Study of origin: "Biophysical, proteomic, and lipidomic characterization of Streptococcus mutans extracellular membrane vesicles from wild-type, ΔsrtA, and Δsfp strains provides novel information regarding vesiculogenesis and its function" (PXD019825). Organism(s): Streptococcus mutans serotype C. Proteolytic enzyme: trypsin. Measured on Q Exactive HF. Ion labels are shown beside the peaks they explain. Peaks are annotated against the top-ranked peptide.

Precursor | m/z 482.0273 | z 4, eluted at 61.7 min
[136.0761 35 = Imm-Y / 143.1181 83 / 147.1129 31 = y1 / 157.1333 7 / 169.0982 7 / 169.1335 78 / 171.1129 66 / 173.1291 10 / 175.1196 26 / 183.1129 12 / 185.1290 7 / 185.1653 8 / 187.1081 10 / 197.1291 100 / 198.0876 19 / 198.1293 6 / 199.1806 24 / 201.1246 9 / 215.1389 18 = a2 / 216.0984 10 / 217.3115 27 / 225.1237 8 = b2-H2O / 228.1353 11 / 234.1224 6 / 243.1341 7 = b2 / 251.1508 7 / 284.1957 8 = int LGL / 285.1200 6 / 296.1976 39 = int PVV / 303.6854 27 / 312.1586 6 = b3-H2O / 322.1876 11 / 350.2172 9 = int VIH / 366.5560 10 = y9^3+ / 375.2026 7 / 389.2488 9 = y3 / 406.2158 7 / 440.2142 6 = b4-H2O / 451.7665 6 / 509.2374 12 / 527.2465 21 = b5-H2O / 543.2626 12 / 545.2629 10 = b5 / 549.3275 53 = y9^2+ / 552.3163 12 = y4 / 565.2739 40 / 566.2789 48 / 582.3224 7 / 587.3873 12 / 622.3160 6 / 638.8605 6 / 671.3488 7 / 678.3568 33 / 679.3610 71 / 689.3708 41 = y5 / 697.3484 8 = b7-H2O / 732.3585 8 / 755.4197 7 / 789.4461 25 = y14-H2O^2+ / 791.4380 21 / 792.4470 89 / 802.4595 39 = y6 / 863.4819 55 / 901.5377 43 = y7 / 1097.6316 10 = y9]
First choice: ELSQSLGLPVVIHYNKK
How sure: 0.99
Modifications: none; Chemical formula: C88H145N23O25; Mass error: +1.0 ppm; Bond coverage: 9 of 16; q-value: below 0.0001; Protein: ParB/RepB/Spo0J family partition protein (IGS65_007605, A0AAX1K1B7); Neutral mass: 1924.080 Da